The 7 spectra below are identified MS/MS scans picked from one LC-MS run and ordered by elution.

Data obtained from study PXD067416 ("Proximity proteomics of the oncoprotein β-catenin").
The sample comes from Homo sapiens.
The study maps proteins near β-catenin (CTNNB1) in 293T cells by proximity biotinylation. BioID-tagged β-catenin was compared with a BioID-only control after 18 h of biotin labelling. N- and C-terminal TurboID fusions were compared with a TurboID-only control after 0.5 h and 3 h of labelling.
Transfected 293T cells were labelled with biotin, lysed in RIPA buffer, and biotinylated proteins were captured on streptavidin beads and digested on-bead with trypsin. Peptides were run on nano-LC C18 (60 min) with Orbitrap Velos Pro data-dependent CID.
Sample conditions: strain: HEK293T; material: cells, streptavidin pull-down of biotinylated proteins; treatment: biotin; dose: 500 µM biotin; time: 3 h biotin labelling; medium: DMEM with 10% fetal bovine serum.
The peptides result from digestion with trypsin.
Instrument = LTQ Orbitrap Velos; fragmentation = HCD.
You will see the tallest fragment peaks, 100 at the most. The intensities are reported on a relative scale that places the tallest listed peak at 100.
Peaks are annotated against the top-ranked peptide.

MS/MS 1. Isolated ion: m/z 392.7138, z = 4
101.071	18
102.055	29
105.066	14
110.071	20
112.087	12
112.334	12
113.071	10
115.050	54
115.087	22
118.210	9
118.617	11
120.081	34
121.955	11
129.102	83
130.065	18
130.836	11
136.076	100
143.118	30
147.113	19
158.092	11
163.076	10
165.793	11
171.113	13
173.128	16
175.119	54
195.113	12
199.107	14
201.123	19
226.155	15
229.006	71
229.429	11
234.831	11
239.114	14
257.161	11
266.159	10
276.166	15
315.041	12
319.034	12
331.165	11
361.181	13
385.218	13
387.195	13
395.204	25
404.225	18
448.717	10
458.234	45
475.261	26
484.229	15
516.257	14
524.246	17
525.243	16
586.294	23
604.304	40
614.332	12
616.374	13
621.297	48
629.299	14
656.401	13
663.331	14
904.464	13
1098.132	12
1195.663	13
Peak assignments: 175.119 y(1) | 361.181 y(3) | 458.234 y(4) | 629.299 y(6) | 904.464 y(8) | 115.050 b(2) | 158.092 y(1)-NH3 | 102.055 immonium E | 112.087 immonium R-NH3 | 120.081 immonium F
Candidate sequences:
- GGGGLPPKKFGNPGER (90%)
Precursor error: -0.4 ppm
Explained intensity: 21%

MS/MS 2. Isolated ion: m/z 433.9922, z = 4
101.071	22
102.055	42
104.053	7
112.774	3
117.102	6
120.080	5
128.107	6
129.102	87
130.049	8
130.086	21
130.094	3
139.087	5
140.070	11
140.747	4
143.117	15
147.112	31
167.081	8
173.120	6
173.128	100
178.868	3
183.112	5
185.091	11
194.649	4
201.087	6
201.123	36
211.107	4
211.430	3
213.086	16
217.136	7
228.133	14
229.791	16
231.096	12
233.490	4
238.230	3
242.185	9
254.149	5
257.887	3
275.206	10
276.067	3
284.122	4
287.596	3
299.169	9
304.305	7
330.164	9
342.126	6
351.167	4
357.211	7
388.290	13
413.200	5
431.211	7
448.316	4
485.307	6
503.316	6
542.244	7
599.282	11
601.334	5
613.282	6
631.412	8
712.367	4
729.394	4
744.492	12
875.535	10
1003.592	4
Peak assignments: 147.112 y(1) | 275.206 y(2) | 388.290 y(3) | 194.649 y(3)^2+ | 503.316 y(4) | 631.412 y(5) | 744.492 y(6) | 875.535 y(7) | 1003.592 y(8) | 201.123 b(2) | 330.164 b(3) | 431.211 b(4) | 129.102 y(1)-H2O | 130.086 y(1)-NH3 | 485.307 y(4)-H2O | 183.112 b(2)-H2O | 413.200 b(4)-H2O | 542.244 b(5)-H2O | 613.282 b(6)-H2O | 173.128 a(2) | 201.087 internal EA | 213.086 internal ET-H2O | 228.133 internal VQ | 231.096 internal ET | 242.185 internal LK | 299.169 internal AVQ | 357.211 internal LKD | 101.071 immonium Q | 102.055 immonium E | 104.053 immonium M
Candidate sequences:
- TVETEAVQMLKDIKK (99%)
Precursor error: -2.5 ppm
Explained intensity: 73%

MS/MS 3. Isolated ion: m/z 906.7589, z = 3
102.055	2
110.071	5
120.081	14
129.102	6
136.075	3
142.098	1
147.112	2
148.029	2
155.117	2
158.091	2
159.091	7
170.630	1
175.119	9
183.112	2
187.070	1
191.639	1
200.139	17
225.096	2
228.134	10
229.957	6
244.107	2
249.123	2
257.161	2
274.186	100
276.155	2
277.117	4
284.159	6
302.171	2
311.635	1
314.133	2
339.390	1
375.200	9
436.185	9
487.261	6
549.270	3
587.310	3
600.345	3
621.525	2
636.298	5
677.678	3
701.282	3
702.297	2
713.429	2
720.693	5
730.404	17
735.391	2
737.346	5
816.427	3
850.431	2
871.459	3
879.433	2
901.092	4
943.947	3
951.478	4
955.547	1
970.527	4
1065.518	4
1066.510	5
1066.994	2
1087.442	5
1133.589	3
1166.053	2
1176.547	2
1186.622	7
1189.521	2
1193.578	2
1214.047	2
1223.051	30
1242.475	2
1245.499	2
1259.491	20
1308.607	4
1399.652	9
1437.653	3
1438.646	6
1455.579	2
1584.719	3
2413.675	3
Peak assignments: 175.119 y(1) | 274.186 y(2) | 587.310 y(5) | 871.459 y(8) | 970.527 y(9) | 1133.589 y(10) | 730.404 y(13)^2+ | 816.427 y(15)^2+ | 187.070 b(2) | 1087.442 b(10) | 1259.491 b(12) | 1223.051 b(23)^2+ | 158.091 y(1)-NH3 | 257.161 y(2)-NH3 | 1455.579 b(14)-NH3 | 1214.047 b(23)-H2O^2+ | 102.055 a(1) | 901.092 p-NH3^3+ | 200.139 internal NL-CO | 228.134 internal NL | 244.107 internal GW | 314.133 internal PTD | 136.075 immonium Y | 159.091 immonium W
Candidate sequences:
- [+42.0106]-SGWADERGGEGDGRIYVGNLPTDVR (90%)
Precursor error: -9.0 ppm
Explained intensity: 56%

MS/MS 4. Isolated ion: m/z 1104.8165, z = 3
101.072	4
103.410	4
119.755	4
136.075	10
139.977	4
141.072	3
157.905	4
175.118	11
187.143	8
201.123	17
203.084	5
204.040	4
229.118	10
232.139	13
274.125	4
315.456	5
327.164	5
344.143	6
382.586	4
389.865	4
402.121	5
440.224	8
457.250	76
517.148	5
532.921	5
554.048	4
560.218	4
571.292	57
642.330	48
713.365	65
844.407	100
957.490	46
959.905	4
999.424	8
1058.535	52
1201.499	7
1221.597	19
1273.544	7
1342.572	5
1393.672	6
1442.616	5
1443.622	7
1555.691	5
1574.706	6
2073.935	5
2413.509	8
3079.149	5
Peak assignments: 175.118 y(1) | 232.139 y(2) | 457.250 y(4) | 571.292 y(5) | 642.330 y(6) | 713.365 y(7) | 844.407 y(8) | 957.490 y(9) | 1058.535 y(10) | 1221.597 y(11) | 440.224 y(4)-NH3 | 201.123 internal SL | 203.084 internal MA | 402.121 internal DDGN | 101.072 immonium Q | 136.075 immonium Y
Candidate sequences:
- EGDGTC[+57.0215]SLHIESTTSDDDGNYTIMAANPQGR (90%)
Precursor error: +10.1 ppm
Explained intensity: 77%

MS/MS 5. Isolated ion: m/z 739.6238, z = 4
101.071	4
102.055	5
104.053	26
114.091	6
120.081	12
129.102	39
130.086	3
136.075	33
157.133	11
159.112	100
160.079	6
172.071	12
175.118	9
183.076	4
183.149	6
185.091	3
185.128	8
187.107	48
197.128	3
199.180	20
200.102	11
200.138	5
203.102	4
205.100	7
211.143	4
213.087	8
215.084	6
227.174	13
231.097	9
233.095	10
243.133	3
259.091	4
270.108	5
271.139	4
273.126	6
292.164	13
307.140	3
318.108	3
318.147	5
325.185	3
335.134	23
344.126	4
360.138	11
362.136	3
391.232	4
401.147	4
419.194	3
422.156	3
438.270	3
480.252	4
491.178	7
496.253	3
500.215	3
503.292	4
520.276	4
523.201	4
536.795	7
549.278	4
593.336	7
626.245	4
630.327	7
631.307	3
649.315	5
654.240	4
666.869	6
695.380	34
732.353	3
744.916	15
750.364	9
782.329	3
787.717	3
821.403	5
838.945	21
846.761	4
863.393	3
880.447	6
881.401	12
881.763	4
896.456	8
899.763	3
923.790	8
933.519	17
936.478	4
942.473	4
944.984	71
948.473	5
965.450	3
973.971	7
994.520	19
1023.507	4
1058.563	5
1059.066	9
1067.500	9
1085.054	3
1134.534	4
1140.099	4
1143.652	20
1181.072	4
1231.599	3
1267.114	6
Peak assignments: 175.118 y(1) | 503.292 y(4) | 480.252 y(9)^2+ | 536.795 y(10)^2+ | 593.336 y(11)^2+ | 666.869 y(12)^2+ | 695.380 y(13)^2+ | 744.916 y(14)^2+ | 838.945 y(16)^2+ | 896.456 y(17)^2+ | 944.984 y(18)^2+ | 630.327 y(18)^3+ | 994.520 y(19)^2+ | 1058.563 y(20)^2+ | 1140.099 y(21)^2+ | 923.790 y(25)^3+ | 187.107 b(2) | 318.147 b(3) | 419.194 b(4) | 1067.500 b(9) | 942.473 y(9)-NH3 | 936.478 y(18)-NH3^2+ | 159.112 a(2) | 185.091 internal PD-CO | 197.128 internal VP | 199.180 internal II-CO | 203.102 internal TE-CO | 205.100 internal MT-CO | 213.087 internal PD | 215.084 internal MT-H2O | 227.174 internal II | 231.097 internal TE | 233.095 internal MT | 259.091 internal EE | 270.108 internal PDG | 292.164 internal YK | 344.126 internal MTE-H2O | 360.138 internal TEE | 362.136 internal MTE | 391.232 internal YKV | 401.147 internal PDGM | 422.156 internal EEY | 491.178 internal MTEE | 500.215 internal PDGMV | 520.276 internal EYKV | 523.201 internal TEEY | 101.071 immonium Q | 102.055 immonium E | 104.053 immonium M | 120.081 immonium F | 136.075 immonium Y | 1059.066 y(20)^2+ M+1
Candidate sequences:
- SVMTEEYKVPDGMVGFIIGRGGEQISR (99%)
Precursor error: +1.0 ppm
Explained intensity: 67%

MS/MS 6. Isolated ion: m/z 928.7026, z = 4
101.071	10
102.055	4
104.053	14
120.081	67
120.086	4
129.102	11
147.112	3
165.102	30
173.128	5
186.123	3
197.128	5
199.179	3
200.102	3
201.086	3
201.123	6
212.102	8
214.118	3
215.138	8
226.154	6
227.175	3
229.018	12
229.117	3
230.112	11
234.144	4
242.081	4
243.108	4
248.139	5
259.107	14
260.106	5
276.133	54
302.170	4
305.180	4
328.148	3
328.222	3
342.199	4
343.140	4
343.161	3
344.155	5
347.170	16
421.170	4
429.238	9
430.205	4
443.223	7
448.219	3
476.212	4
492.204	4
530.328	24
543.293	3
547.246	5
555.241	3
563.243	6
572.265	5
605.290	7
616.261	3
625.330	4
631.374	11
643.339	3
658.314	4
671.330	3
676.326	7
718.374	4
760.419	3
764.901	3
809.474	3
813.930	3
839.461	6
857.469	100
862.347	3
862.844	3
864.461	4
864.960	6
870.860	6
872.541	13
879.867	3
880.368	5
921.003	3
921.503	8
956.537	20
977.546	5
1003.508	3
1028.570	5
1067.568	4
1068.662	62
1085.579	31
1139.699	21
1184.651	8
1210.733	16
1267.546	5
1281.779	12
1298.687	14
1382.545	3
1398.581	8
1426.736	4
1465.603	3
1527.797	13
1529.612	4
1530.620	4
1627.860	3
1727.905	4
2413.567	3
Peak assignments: 147.112 y(1) | 234.144 y(2) | 305.180 y(3) | 530.328 y(5) | 631.374 y(6) | 760.419 y(7) | 857.469 y(8) | 429.238 y(8)^2+ | 956.537 y(9) | 1085.579 y(10) | 543.293 y(10)^2+ | 1184.651 y(11) | 1298.687 y(12) | 1426.736 y(13) | 1527.797 y(14) | 813.930 y(15)^2+ | 1727.905 y(16) | 864.461 y(16)^2+ | 921.003 y(17)^2+ | 977.546 y(18)^2+ | 276.133 b(2) | 347.170 b(3) | 476.212 b(4) | 547.246 b(5) | 1267.546 b(12) | 1398.581 b(13) | 1529.612 b(14) | 879.867 b(16)^2+ | 129.102 y(1)-H2O | 839.461 y(8)-H2O | 1067.568 y(10)-H2O | 259.107 b(2)-NH3 | 870.860 b(16)-H2O^2+ | 248.139 a(2) | 448.219 a(4) | 173.128 internal TV-CO | 186.123 internal NV-CO | 197.128 internal VP | 199.179 internal LL-CO | 200.102 internal QA | 201.086 internal AE | 201.123 internal TV | 212.102 internal QT-H2O | 214.118 internal NV | 215.138 internal TL | 226.154 internal PK | 227.175 internal LL | 229.117 internal VE | 230.112 internal QT | 243.108 internal QN | 260.106 internal MQ | 302.170 internal TVT | 328.148 internal PET | 328.222 internal TLL | 343.161 internal NVE | 344.155 internal TQN | 443.223 internal VTQN | 101.071 immonium Q | 102.055 immonium E | 104.053 immonium M | 120.081 immonium F | 864.960 y(16)^2+ M+1 | 880.368 b(16)^2+ M+1 | 1530.620 b(14) M+1
Candidate sequences:
- FQAEASEKDSSSMMQTLLTVTQNVEVPETPKASK (99%)
Precursor error: -5.5 ppm
Explained intensity: 69%

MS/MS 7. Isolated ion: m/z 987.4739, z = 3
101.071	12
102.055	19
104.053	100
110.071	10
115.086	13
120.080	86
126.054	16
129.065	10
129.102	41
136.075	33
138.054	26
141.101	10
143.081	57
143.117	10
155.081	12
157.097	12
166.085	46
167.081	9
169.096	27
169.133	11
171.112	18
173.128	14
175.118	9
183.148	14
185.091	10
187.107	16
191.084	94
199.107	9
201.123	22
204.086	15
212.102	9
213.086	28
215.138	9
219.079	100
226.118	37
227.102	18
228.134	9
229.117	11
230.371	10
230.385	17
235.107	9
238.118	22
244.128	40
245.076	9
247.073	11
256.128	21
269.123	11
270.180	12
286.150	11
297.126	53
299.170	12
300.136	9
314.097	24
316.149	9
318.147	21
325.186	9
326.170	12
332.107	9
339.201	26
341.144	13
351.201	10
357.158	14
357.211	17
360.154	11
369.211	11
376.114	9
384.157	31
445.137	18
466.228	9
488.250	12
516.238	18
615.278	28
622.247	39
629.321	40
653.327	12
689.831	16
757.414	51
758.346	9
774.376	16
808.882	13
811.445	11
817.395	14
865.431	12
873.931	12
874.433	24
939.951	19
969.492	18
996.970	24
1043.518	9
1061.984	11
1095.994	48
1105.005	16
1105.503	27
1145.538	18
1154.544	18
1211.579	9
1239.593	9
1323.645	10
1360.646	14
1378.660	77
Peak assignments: 166.085 y(1) | 297.126 y(2) | 384.157 y(3) | 653.327 y(6) | 286.150 b(2) | 516.238 b(4) | 629.321 b(5) | 757.414 b(6) | 969.492 b(8) | 1378.660 b(11) | 689.831 b(11)^2+ | 817.395 b(14)^2+ | 873.931 b(15)^2+ | 996.970 b(17)^2+ | 1105.005 b(19)^2+ | 1154.544 b(20)^2+ | 1239.593 b(22)^2+ | 269.123 b(2)-NH3 | 1360.646 b(11)-H2O | 808.882 b(14)-NH3^2+ | 865.431 b(15)-NH3^2+ | 1095.994 b(19)-H2O^2+ | 1145.538 b(20)-H2O^2+ | 1323.645 b(24)-H2O^2+ | 102.055 a(1) | 226.118 internal GVS-H2O | 238.118 internal PAS-H2O | 244.128 internal GVS | 256.128 internal PAS | 270.180 internal VLG | 300.136 internal VSM-H2O | 314.097 internal DES-H2O | 316.149 internal ESV | 318.147 internal VSM | 332.107 internal DES | 357.211 internal SVLG | 360.154 internal PDF | 369.211 internal PASI | 376.114 internal MDE | 488.250 internal KPDF | 615.278 internal PASIMD | 622.247 internal PDFFD | 104.053 immonium M | 120.080 immonium F | 874.433 b(15)^2+ M+1 | 1105.503 b(19)^2+ M+1
Candidate sequences:
- ERTELKPDFFDPASIMDESVLGVSMF (99%)
Precursor error: +0.5 ppm
Explained intensity: 55%